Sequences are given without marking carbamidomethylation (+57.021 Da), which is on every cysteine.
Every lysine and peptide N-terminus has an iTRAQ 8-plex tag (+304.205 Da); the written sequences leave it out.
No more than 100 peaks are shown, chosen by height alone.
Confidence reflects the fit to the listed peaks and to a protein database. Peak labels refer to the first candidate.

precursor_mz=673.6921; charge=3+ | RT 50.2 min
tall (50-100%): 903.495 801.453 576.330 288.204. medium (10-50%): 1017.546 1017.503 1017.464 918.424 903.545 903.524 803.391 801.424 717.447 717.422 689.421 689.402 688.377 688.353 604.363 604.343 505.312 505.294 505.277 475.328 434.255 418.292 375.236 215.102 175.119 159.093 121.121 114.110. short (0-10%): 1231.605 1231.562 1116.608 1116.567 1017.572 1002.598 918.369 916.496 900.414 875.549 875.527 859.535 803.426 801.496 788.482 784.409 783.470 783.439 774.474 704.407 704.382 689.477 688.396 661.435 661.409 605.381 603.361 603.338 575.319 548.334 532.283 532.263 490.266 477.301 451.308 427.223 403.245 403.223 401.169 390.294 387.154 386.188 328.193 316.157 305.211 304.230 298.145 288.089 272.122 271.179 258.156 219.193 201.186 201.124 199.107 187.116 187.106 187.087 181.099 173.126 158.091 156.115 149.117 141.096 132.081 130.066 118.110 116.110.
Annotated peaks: y1 175.119, y2 288.204, y3 375.236, y4 490.266, y5 603.338, y6 704.382, y7 801.453, y9 1017.503, y10 1116.608, y14++ 801.424, b1 418.292, b2 475.328, b3 604.363, b4 717.447, b5 903.524, b6 1002.598, y1-NH3 158.091, y2-NH3 271.179, y7-H2O 783.439, y7-NH3 784.409, a5 875.527, internal DPTL 427.223, W immonium 159.093, reporter 114.110, reporter 116.110, reporter 118.110, reporter 121.121
Call: LGELWVTDPTLDSLR
Reliability: very likely
Other possibilities: n/a
Mods: only the fixed ones | Molecular formula: C84[13C]7H147N22[15N]O28 | Precursor error: -22.1 ppm | Bond coverage: 13 of 14 | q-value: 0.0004 | Protein's organism: Felis catus

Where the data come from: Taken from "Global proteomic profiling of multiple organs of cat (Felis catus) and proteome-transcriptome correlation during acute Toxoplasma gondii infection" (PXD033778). Sample organism: Felis catus. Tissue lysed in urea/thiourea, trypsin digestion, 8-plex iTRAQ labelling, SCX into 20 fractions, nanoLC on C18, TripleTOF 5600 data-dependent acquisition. The sample: time: 7 days post-infection. Protease: trypsin. Acquisition instrument: TripleTOF 5600.